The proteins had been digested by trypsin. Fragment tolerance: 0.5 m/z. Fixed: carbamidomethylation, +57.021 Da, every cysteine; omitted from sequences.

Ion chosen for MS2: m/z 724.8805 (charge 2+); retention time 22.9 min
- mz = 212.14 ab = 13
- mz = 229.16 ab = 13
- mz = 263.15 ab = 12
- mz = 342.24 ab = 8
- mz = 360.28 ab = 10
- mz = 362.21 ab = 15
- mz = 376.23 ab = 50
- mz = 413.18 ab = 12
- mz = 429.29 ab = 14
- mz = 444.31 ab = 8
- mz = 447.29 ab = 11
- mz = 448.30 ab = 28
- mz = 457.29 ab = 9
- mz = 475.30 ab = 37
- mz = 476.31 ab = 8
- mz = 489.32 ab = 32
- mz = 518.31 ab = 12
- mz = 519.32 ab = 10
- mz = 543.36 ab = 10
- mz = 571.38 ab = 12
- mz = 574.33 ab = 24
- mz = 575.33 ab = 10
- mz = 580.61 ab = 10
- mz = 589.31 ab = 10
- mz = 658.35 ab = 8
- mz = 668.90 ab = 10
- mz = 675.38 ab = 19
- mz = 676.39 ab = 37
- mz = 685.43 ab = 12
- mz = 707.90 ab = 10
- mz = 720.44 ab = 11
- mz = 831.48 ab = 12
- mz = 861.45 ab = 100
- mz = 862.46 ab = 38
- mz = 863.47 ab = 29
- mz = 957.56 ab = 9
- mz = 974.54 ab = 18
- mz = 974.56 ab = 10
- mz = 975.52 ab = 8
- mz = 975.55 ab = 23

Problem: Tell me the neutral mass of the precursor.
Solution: Computed: 1447.746 Da. Method: (m/z − 1.00728) × 2.

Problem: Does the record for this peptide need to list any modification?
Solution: No, there is none to report.

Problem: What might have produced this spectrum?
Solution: IDFVIWTGDNIR
Confidence: high, 99%

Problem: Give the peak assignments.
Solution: 574.33 y5, 675.38 y6, 861.45 y7, 974.54 y8, 229.16 b2, 376.23 b3, 475.30 b4, 658.35 y6-NH3, 957.56 y8-NH3, 457.29 b4-H2O, 447.29 a4, 476.31 b4 M+1, 575.33 y5 M+1, 862.46 y7 M+1